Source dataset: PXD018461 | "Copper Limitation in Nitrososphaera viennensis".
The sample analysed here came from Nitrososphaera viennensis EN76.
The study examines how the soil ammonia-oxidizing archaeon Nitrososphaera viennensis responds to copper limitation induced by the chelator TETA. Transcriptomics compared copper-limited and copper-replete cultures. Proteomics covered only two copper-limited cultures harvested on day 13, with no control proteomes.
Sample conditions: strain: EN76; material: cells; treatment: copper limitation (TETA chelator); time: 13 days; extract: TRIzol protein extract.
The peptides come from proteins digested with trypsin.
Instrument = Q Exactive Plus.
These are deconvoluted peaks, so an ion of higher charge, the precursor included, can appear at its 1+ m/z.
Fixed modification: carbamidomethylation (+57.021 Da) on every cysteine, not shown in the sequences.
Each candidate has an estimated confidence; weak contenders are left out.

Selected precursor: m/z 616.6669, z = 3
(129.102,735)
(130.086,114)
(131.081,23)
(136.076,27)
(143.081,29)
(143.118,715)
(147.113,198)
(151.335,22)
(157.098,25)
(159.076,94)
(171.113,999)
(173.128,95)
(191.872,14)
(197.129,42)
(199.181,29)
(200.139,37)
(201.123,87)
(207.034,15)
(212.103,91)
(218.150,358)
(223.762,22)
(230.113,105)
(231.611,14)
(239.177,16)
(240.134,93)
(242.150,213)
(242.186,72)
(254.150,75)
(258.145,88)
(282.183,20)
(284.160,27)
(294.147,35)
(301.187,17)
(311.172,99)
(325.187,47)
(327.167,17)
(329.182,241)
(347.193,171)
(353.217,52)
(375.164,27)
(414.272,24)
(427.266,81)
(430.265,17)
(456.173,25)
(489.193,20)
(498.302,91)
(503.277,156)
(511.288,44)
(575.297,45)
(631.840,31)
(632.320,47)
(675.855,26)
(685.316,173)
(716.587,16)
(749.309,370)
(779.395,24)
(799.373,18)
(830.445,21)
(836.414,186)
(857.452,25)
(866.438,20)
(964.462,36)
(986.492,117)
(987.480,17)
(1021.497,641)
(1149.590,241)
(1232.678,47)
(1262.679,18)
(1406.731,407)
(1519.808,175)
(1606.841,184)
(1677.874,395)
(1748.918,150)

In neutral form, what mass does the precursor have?
The value is 1846.979 Da, the product of (m/z − 1.00728) and 3.

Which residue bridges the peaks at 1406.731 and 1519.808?
The gap is 113.077, which matches leucine or isoleucine (L/I), residue mass 113.084.

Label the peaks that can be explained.
y1-H2O at 129.10, y1-NH3 at 130.09, internal AS-CO at 131.08, internal AA at 143.08, a2 at 143.12, y1 at 147.11, internal GV at 157.10, internal AS at 159.08, b2 at 171.11, y2-H2O at 200.14, y2-NH3 at 201.12, internal AAS-H2O at 212.10, y2 at 218.15, internal AAS at 230.11, internal SLG-H2O at 240.13, b3 at 242.15, internal LK at 242.19, internal SLG at 258.15, a4 at 301.19, b4-H2O at 311.17, b4 at 329.18, y3 at 347.19, internal LKGQ at 427.27, y5 at 503.28, y11^2 at 575.30, y12^2 at 631.84, y6 at 632.32, y7 at 779.40, y17-H2O^2 at 830.45, y8 at 836.41, y18-NH3^2 at 866.44, y9 at 964.46, y10 at 1021.50, y11 at 1149.59, y12 at 1262.68, y14 at 1406.73, y15 at 1519.81, y16 at 1606.84, y17 at 1677.87, y18 at 1748.92

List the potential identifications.
VAASLGSLKGQGFEGVEAK
Confidence: 0.99